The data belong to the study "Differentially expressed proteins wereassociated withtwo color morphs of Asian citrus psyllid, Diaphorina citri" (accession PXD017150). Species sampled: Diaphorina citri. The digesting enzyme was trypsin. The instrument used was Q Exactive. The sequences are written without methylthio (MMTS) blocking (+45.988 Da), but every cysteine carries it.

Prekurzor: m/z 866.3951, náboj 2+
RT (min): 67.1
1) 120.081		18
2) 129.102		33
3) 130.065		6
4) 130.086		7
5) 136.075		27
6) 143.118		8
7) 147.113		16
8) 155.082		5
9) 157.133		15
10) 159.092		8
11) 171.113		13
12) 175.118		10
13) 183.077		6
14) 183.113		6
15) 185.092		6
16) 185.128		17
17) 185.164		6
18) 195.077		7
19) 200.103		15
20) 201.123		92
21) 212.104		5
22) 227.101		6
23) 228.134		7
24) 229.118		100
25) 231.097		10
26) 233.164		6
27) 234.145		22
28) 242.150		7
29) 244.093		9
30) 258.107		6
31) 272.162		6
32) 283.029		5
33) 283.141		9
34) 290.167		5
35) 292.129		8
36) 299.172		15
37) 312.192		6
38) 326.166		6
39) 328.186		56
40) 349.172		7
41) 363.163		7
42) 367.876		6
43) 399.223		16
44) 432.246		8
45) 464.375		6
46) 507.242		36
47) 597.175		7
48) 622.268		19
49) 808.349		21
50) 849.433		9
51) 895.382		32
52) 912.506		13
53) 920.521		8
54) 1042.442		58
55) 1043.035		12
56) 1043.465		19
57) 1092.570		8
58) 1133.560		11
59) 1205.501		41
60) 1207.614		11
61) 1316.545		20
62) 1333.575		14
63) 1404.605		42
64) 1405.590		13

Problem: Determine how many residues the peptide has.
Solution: A total of 15 residues.

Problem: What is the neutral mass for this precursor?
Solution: It comes to 1730.776 Da, via (m/z − 1.00728) × 2.

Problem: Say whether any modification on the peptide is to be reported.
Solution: Yes, the peptide bears deamidation on N1.

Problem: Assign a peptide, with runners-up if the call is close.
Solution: N(+0.98)LVAQYFSWDGTDSK 0.98

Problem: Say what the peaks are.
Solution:
- y1, 147.11
- y2, 234.15
- y3, 349.17
- y5, 507.24
- y6, 622.27
- y7, 808.35
- y8, 895.38
- y9, 1042.44
- y10, 1205.50
- y11, 1333.58
- y12, 1404.61
- b2, 229.12
- b3, 328.19
- b4, 399.22
- y1-H2O, 129.10
- y1-NH3, 130.09
- y11-NH3, 1316.55
- a2, 201.12
- internal VA-CO, 143.12
- internal VA, 171.11
- internal AQ, 200.10
- internal QY, 292.13
- internal VAQ, 299.17
- imm F, 120.08
- imm Y, 136.08
- imm W, 159.09

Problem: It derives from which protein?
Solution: eEF-1B gamma (LOC103515599, A0A1S3DDF0), residues 398 to 412.